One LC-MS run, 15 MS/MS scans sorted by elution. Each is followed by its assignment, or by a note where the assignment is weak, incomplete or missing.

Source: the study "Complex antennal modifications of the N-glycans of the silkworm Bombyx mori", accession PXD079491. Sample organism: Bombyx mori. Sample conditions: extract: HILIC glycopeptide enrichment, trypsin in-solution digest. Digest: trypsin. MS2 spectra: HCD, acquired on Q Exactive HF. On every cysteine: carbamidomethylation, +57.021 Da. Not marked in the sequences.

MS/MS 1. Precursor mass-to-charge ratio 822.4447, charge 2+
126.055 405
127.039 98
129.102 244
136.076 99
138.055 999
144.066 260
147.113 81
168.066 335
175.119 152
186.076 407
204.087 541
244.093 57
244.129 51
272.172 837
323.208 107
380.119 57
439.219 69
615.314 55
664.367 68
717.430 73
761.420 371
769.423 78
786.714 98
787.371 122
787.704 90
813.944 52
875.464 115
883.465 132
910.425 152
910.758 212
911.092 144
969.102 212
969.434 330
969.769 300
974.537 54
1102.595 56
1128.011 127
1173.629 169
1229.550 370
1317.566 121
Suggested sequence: KDQVAQVNPPKYEK
Estimated confidence: almost certain
Interpreted peaks:
126.055 405 ?
127.039 98 ?
129.102 244 y1-18
136.076 99 imm Y
138.055 999 ?
144.066 260 ?
147.113 81 y1
168.066 335 ?
175.119 152 ?
186.076 407 ?
204.087 541 ?
244.093 57 ?
244.129 51 b2
272.172 837 ?
323.208 107 ?
380.119 57 ?
439.219 69 y3
615.314 55 ?
664.367 68 y5
717.430 73 ?
761.420 371 y6
769.423 78 b7
786.714 98 ?
787.371 122 ?
787.704 90 ?
813.944 52 ?
875.464 115 y7
883.465 132 b8
910.425 152 ?
910.758 212 ?
911.092 144 ?
969.102 212 ?
969.434 330 ?
969.769 300 ?
974.537 54 y8
1102.595 56 y9
1128.011 127 ?
1173.629 169 y10
1229.550 370 ?
1317.566 121 ?

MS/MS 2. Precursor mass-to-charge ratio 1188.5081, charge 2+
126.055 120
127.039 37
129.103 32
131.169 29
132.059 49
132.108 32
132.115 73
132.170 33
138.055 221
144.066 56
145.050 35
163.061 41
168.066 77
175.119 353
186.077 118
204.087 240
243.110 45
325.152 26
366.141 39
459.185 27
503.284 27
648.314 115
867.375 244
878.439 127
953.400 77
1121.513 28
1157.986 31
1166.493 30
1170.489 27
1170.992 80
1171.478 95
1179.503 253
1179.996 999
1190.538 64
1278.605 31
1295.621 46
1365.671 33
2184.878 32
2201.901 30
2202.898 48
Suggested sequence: QNVEGDYCDTCRPGTYGLDR
Estimated confidence: highly likely
Interpreted peaks:
126.055 120 ?
127.039 37 ?
129.103 32 ?
131.169 29 ?
132.059 49 ?
132.108 32 ?
132.115 73 ?
132.170 33 ?
138.055 221 ?
144.066 56 ?
145.050 35 ?
163.061 41 ?
168.066 77 ?
175.119 353 y1
186.077 118 ?
204.087 240 ?
243.110 45 b2
325.152 26 b3-17
366.141 39 ?
459.185 27 ?
503.284 27 ?
648.314 115 y11^2+
867.375 244 y14^2+
878.439 127 y8
953.400 77 y16^2+
1121.513 28 ?
1157.986 31 ?
1166.493 30 ?
1170.489 27 ?
1170.992 80 ?
1171.478 95 ?
1179.503 253 prec-18^2+
1179.996 999 prec-17^2+
1190.538 64 ?
1278.605 31 y11-17
1295.621 46 y11
1365.671 33 ?
2184.878 32 b19-17
2201.901 30 b19
2202.898 48 b19 isotope

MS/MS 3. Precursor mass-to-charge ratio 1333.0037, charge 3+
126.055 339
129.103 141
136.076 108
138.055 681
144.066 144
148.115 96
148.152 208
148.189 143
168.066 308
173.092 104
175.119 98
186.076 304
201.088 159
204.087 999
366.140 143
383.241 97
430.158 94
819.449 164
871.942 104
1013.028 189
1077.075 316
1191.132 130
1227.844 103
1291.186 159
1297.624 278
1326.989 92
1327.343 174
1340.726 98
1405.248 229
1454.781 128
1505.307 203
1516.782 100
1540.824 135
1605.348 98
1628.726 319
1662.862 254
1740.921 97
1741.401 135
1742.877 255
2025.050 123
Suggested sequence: AENDSGVDEATVEVTVLDKPGKPEGPLEVSDVHAEHVK
Estimated confidence: highly likely
Interpreted peaks:
126.055 339 ?
129.103 141 y1-18
136.076 108 ?
138.055 681 ?
144.066 144 ?
148.115 96 ?
148.152 208 ?
148.189 143 ?
168.066 308 ?
173.092 104 a2
175.119 98 ?
186.076 304 ?
201.088 159 b2
204.087 999 ?
366.140 143 ?
383.241 97 y3
430.158 94 b4
819.449 164 y7
871.942 104 y16^2+
1013.028 189 y19^2+
1077.075 316 y20^2+
1191.132 130 y22^2+
1227.844 103 ?
1291.186 159 y24^2+
1297.624 278 ?
1326.989 92 prec-18^3+
1327.343 174 ?
1340.726 98 y25^2+
1405.248 229 y26^2+
1454.781 128 y27^2+
1505.307 203 y28^2+
1516.782 100 y14
1540.824 135 y29^2+
1605.348 98 y30^2+
1628.726 319 ?
1662.862 254 y31^2+
1740.921 97 ?
1741.401 135 ?
1742.877 255 y16
2025.050 123 y19

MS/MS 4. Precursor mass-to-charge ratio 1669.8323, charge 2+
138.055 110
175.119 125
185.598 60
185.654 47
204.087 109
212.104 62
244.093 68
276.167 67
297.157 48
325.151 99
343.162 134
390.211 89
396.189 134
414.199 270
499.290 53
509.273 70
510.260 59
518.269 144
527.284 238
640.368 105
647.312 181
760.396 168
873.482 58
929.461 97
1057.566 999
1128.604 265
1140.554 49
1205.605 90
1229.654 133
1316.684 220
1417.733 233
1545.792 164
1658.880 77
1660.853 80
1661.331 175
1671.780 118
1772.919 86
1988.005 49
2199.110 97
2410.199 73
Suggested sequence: ENVAIISSDPNPNSQNLQTSTAPSLLEQNTR
Estimated confidence: almost certain
Interpreted peaks:
138.055 110 ?
175.119 125 y1
185.598 60 ?
185.654 47 ?
204.087 109 ?
212.104 62 int. PN
244.093 68 b2
276.167 67 y2
297.157 48 ?
325.151 99 b3-18
343.162 134 b3
390.211 89 y3
396.189 134 b4-18
414.199 270 b4
499.290 53 a5
509.273 70 b5-18
510.260 59 b5-17
518.269 144 y4
527.284 238 b5
640.368 105 b6
647.312 181 y5
760.396 168 y6
873.482 58 y7
929.461 97 b9
1057.566 999 y9
1128.604 265 y10
1140.554 49 b11
1205.605 90 y22^2+
1229.654 133 y11
1316.684 220 y12
1417.733 233 y13
1545.792 164 y14
1658.880 77 y15
1660.853 80 ?
1661.331 175 prec-17^2+
1671.780 118 ?
1772.919 86 y16
1988.005 49 y18
2199.110 97 y20
2410.199 73 y22

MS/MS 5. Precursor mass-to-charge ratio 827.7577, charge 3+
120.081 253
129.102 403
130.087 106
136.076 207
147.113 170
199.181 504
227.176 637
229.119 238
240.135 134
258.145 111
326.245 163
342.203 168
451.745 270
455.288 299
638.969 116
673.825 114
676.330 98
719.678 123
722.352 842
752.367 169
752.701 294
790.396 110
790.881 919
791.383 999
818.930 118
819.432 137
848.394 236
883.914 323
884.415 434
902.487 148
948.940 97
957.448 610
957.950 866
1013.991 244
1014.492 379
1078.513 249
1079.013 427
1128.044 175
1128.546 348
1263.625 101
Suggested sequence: KEEVVEEEFVDDYERPVLEK
Estimated confidence: more likely than not
Could also be: KKEVVEEEFVDDYERPVLEK as its M+1 isotope - less likely
Interpreted peaks for the first candidate:
120.081 253 imm F
129.102 403 y1-18
130.087 106 y1-17
136.076 207 imm Y
147.113 170 y1
199.181 504 ?
227.176 637 ?
229.119 238 ?
240.135 134 b2-18
258.145 111 b2
326.245 163 ?
342.203 168 ?
451.745 270 ?
455.288 299 ?
638.969 116 ?
673.825 114 ?
676.330 98 ?
719.678 123 ?
722.352 842 ?
752.367 169 ?
752.701 294 ?
790.396 110 ?
790.881 919 ?
791.383 999 ?
818.930 118 ?
819.432 137 ?
848.394 236 ?
883.914 323 ?
884.415 434 ?
902.487 148 ?
948.940 97 ?
957.448 610 ?
957.950 866 ?
1013.991 244 ?
1014.492 379 ?
1078.513 249 ?
1079.013 427 ?
1128.044 175 ?
1128.546 348 ?
1263.625 101 y10

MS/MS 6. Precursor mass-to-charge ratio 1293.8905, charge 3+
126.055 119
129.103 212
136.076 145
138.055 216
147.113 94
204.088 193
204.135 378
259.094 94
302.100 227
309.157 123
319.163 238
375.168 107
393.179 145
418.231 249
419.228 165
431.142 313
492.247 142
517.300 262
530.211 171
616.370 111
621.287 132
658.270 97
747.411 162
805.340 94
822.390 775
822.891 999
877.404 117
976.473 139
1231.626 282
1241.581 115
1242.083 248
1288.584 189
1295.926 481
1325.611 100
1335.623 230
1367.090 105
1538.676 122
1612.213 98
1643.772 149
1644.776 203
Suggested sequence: DGEEVQFTEIDDADDKGDEQPPNPFDVQQSDSQGK
Estimated confidence: highly likely
Interpreted peaks:
126.055 119 ?
129.103 212 y1-18
136.076 145 ?
138.055 216 ?
147.113 94 y1
204.088 193 ?
204.135 378 y2
259.094 94 ?
302.100 227 b3
309.157 123 int. PPN
319.163 238 ?
375.168 107 ?
393.179 145 ?
418.231 249 ?
419.228 165 y4
431.142 313 b4
492.247 142 ?
517.300 262 ?
530.211 171 b5
616.370 111 ?
621.287 132 y6
658.270 97 b6
747.411 162 ?
805.340 94 b7
822.390 775 y15^2+
822.891 999 y15^2+ isotope
877.404 117 y8
976.473 139 y9
1231.626 282 ?
1241.581 115 ?
1242.083 248 ?
1288.584 189 ?
1295.926 481 ?
1325.611 100 ?
1335.623 230 y12
1367.090 105 ?
1538.676 122 ?
1612.213 98 ?
1643.772 149 y15
1644.776 203 y15 isotope

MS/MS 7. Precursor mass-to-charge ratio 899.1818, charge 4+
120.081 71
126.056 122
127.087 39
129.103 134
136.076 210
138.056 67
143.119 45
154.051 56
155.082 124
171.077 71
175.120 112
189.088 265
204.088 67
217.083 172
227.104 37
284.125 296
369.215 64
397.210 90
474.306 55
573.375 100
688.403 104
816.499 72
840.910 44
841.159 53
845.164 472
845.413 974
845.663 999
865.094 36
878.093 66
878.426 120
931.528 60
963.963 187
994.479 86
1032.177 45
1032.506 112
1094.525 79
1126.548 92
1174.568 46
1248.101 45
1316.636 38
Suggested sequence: SEPGEISYVHFAVNHPEFSEENYDKDVSIVR
Estimated confidence: highly likely
Interpreted peaks:
120.081 71 imm F
126.056 122 ?
127.087 39 ?
129.103 134 ?
136.076 210 imm Y
138.056 67 ?
143.119 45 ?
154.051 56 ?
155.082 124 ?
171.077 71 ?
175.120 112 y1
189.088 265 a2
204.088 67 ?
217.083 172 b2
227.104 37 ?
284.125 296 int. EPG
369.215 64 ?
397.210 90 int. PGEI
474.306 55 y4
573.375 100 y5
688.403 104 y6
816.499 72 y7
840.910 44 ?
841.159 53 ?
845.164 472 y29^4+
845.413 974 y29^4+ isotope
845.663 999 y29^4+ 2nd isotope
865.094 36 ?
878.093 66 y22^3+
878.426 120 y22^3+ isotope
931.528 60 y8
963.963 187 y16^2+
994.479 86 y25^3+
1032.177 45 y26^3+
1032.506 112 y26^3+ isotope
1094.525 79 ?
1126.548 92 y29^3+
1174.568 46 y20^2+
1248.101 45 y21^2+
1316.636 38 y22^2+

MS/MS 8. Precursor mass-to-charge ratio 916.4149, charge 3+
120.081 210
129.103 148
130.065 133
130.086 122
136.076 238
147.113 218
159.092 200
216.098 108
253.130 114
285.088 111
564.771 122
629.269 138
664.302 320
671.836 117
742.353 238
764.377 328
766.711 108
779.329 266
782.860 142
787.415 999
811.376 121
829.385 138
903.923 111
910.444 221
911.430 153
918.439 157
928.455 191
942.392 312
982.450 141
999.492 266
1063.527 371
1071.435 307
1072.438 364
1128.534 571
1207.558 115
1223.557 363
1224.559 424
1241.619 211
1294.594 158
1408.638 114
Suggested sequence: WDPSVGHGQEIIDEIEYDGGNSSSR
Estimated confidence: about even
Interpreted peaks:
120.081 210 ?
129.103 148 ?
130.065 133 ?
130.086 122 ?
136.076 238 imm Y
147.113 218 ?
159.092 200 imm W
216.098 108 ?
253.130 114 ?
285.088 111 ?
564.771 122 ?
629.269 138 ?
664.302 320 y7
671.836 117 ?
742.353 238 ?
764.377 328 ?
766.711 108 ?
779.329 266 y8
782.860 142 ?
787.415 999 ?
811.376 121 ?
829.385 138 ?
903.923 111 ?
910.444 221 ?
911.430 153 ?
918.439 157 ?
928.455 191 ?
942.392 312 y9
982.450 141 ?
999.492 266 ?
1063.527 371 ?
1071.435 307 y10
1072.438 364 y10 isotope
1128.534 571 ?
1207.558 115 ?
1223.557 363 y23^2+
1224.559 424 ?
1241.619 211 ?
1294.594 158 ?
1408.638 114 ?

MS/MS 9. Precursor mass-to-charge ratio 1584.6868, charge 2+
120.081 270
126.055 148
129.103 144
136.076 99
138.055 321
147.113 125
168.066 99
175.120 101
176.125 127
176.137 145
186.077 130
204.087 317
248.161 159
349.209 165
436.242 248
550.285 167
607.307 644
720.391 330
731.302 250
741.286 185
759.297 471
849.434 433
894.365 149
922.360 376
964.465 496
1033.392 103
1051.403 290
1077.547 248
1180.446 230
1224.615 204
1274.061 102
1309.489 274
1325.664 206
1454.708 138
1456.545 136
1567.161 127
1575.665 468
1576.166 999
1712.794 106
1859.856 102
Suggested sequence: ESFEEHYEEEFEEETFIDELGNSTTK
Estimated confidence: almost certain
Interpreted peaks:
120.081 270 imm F
126.055 148 ?
129.103 144 y1-18
136.076 99 imm Y
138.055 321 ?
147.113 125 y1
168.066 99 ?
175.120 101 ?
176.125 127 ?
176.137 145 ?
186.077 130 ?
204.087 317 ?
248.161 159 y2
349.209 165 y3
436.242 248 y4
550.285 167 y5
607.307 644 y6
720.391 330 y7
731.302 250 a6
741.286 185 b6-18
759.297 471 b6
849.434 433 y8
894.365 149 a7
922.360 376 b7
964.465 496 y9
1033.392 103 b8-18
1051.403 290 b8
1077.547 248 y10
1180.446 230 b9
1224.615 204 y11
1274.061 102 y21^2+
1309.489 274 b10
1325.664 206 y12
1454.708 138 y13
1456.545 136 ?
1567.161 127 ?
1575.665 468 prec-18^2+
1576.166 999 prec-17^2+
1712.794 106 y15
1859.856 102 y16

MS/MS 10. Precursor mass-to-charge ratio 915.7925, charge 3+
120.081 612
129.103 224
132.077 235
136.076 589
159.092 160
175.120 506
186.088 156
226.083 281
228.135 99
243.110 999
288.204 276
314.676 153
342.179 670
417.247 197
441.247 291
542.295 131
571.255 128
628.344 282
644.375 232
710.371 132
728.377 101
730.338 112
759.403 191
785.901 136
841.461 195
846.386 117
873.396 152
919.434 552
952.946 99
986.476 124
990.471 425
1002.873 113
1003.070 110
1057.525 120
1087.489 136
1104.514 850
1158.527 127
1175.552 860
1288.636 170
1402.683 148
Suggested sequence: NQVVTWLSETGQNLANACDNLEIR
Estimated confidence: almost certain
Interpreted peaks:
120.081 612 ?
129.103 224 ?
132.077 235 ?
136.076 589 ?
159.092 160 imm W
175.120 506 y1
186.088 156 int. GQ
226.083 281 b2-17
228.135 99 int. QV
243.110 999 b2
288.204 276 y2
314.676 153 ?
342.179 670 b3
417.247 197 y3
441.247 291 b4
542.295 131 b5
571.255 128 ?
628.344 282 ?
644.375 232 y5
710.371 132 b6-18
728.377 101 b6
730.338 112 ?
759.403 191 y6
785.901 136 ?
841.461 195 b7
846.386 117 ?
873.396 152 ?
919.434 552 y7
952.946 99 y17^2+
986.476 124 ?
990.471 425 y8
1002.873 113 ?
1003.070 110 ?
1057.525 120 ?
1087.489 136 y9-17
1104.514 850 y9
1158.527 127 y10-17
1175.552 860 y10
1288.636 170 y11
1402.683 148 y12

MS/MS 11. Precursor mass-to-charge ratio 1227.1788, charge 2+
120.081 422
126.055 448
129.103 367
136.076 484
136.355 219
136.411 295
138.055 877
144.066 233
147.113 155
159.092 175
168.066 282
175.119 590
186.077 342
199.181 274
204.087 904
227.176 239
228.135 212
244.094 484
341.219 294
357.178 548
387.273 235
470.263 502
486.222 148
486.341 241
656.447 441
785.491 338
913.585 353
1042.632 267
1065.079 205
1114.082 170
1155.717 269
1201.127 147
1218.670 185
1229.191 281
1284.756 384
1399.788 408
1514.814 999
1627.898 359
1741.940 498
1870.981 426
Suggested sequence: ILNELENIDDELEKEGIVIVR
Estimated confidence: almost certain
Interpreted peaks:
120.081 422 ?
126.055 448 ?
129.103 367 ?
136.076 484 ?
136.355 219 ?
136.411 295 ?
138.055 877 ?
144.066 233 ?
147.113 155 ?
159.092 175 ?
168.066 282 ?
175.119 590 y1
186.077 342 ?
199.181 274 a2
204.087 904 ?
227.176 239 b2
228.135 212 int. LN
244.094 484 int. NE
341.219 294 b3
357.178 548 int. LNE
387.273 235 y3
470.263 502 b4
486.222 148 int. NELE
486.341 241 y4
656.447 441 y6
785.491 338 y7
913.585 353 y8
1042.632 267 y9
1065.079 205 ?
1114.082 170 y19^2+
1155.717 269 y10
1201.127 147 ?
1218.670 185 ?
1229.191 281 ?
1284.756 384 y11
1399.788 408 y12
1514.814 999 y13
1627.898 359 y14
1741.940 498 y15
1870.981 426 y16

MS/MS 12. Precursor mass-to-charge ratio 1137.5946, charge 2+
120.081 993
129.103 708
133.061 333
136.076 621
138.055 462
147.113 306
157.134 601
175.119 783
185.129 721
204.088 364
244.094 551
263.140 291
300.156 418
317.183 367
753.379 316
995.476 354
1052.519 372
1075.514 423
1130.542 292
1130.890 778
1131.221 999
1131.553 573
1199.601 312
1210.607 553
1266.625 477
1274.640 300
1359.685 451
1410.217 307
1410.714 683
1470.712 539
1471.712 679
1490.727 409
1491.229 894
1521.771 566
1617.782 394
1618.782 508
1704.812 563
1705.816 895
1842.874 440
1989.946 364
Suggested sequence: KGFCFITFESEQVVNDLLK
Estimated confidence: about even
Interpreted peaks:
120.081 993 imm F
129.103 708 y1-18
133.061 333 ?
136.076 621 ?
138.055 462 ?
147.113 306 y1
157.134 601 ?
175.119 783 ?
185.129 721 ?
204.088 364 ?
244.094 551 ?
263.140 291 ?
300.156 418 ?
317.183 367 ?
753.379 316 b6
995.476 354 ?
1052.519 372 ?
1075.514 423 ?
1130.542 292 b9
1130.890 778 ?
1131.221 999 ?
1131.553 573 ?
1199.601 312 ?
1210.607 553 ?
1266.625 477 ?
1274.640 300 ?
1359.685 451 ?
1410.217 307 ?
1410.714 683 ?
1470.712 539 ?
1471.712 679 ?
1490.727 409 ?
1491.229 894 ?
1521.771 566 y13
1617.782 394 ?
1618.782 508 ?
1704.812 563 ?
1705.816 895 ?
1842.874 440 ?
1989.946 364 ?

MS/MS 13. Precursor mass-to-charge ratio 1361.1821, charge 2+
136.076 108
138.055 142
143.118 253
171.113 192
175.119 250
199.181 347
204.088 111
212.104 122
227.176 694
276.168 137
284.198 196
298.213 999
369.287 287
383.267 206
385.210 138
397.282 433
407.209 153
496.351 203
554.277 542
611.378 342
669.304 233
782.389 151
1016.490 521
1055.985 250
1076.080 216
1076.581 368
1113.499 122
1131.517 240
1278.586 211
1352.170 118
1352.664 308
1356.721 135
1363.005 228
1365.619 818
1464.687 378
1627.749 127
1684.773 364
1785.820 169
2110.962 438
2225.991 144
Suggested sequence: ILAVVDPNNTGYVSFDSFLDFMTR
Estimated confidence: almost certain
Interpreted peaks:
136.076 108 imm Y
138.055 142 ?
143.118 253 int. AV-28
171.113 192 int. AV
175.119 250 y1
199.181 347 a2
204.088 111 ?
212.104 122 int. PN
227.176 694 b2
276.168 137 y2
284.198 196 int. LAV
298.213 999 b3
369.287 287 a4
383.267 206 int. LAVV
385.210 138 int. AVVD
397.282 433 b4
407.209 153 y3
496.351 203 b5
554.277 542 y4
611.378 342 b6
669.304 233 y5
782.389 151 y6
1016.490 521 y8
1055.985 250 y18^2+
1076.080 216 ?
1076.581 368 b11-18
1113.499 122 y19^2+
1131.517 240 y9
1278.586 211 y10
1352.170 118 prec-18^2+
1352.664 308 prec-17^2+
1356.721 135 b13
1363.005 228 ?
1365.619 818 y11
1464.687 378 y12
1627.749 127 y13
1684.773 364 y14
1785.820 169 y15
2110.962 438 y18
2225.991 144 y19

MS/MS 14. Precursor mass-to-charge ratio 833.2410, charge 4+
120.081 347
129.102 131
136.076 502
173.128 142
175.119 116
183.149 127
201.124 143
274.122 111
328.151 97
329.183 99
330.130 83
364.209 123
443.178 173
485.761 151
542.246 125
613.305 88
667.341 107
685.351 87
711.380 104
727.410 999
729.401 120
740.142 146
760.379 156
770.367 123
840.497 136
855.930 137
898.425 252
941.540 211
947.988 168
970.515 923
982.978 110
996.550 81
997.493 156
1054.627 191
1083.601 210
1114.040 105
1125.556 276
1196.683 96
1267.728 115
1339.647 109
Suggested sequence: SLQWTIIATFLYTEIAVVLLLTLPIASPSR
Estimated confidence: highly likely
Interpreted peaks:
120.081 347 imm F
129.102 131 ?
136.076 502 imm Y
173.128 142 a2
175.119 116 y1
183.149 127 ?
201.124 143 b2
274.122 111 ?
328.151 97 ?
329.183 99 b3
330.130 83 ?
364.209 123 y7^2+
443.178 173 ?
485.761 151 ?
542.246 125 ?
613.305 88 ?
667.341 107 ?
685.351 87 ?
711.380 104 b6-18
727.410 999 y7
729.401 120 b6
740.142 146 ?
760.379 156 ?
770.367 123 ?
840.497 136 y8
855.930 137 ?
898.425 252 ?
941.540 211 y9
947.988 168 ?
970.515 923 ?
982.978 110 ?
996.550 81 b9-18
997.493 156 ?
1054.627 191 y10
1083.601 210 ?
1114.040 105 ?
1125.556 276 ?
1196.683 96 ?
1267.728 115 ?
1339.647 109 ?

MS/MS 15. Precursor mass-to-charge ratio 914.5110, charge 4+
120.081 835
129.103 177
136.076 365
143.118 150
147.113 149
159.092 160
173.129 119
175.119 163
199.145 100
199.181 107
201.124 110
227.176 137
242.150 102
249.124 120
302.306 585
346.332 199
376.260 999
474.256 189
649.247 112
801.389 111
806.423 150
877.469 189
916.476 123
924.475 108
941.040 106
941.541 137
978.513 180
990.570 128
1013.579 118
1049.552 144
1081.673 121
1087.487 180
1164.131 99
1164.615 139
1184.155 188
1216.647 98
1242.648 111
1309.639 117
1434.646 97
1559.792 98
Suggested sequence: EASSIGSTSLLVAICSVVGFFTFVTPILLHFITK
Estimated confidence: about even
Interpreted peaks:
120.081 835 imm F
129.103 177 y1-18
136.076 365 ?
143.118 150 ?
147.113 149 y1
159.092 160 ?
173.129 119 ?
175.119 163 ?
199.145 100 ?
199.181 107 ?
201.124 110 ?
227.176 137 ?
242.150 102 ?
249.124 120 ?
302.306 585 ?
346.332 199 ?
376.260 999 ?
474.256 189 ?
649.247 112 ?
801.389 111 ?
806.423 150 ?
877.469 189 ?
916.476 123 ?
924.475 108 ?
941.040 106 y16^2+
941.541 137 y16^2+ isotope
978.513 180 ?
990.570 128 y17^2+
1013.579 118 ?
1049.552 144 ?
1081.673 121 y9
1087.487 180 ?
1164.131 99 ?
1164.615 139 ?
1184.155 188 ?
1216.647 98 b13
1242.648 111 ?
1309.639 117 ?
1434.646 97 ?
1559.792 98 ?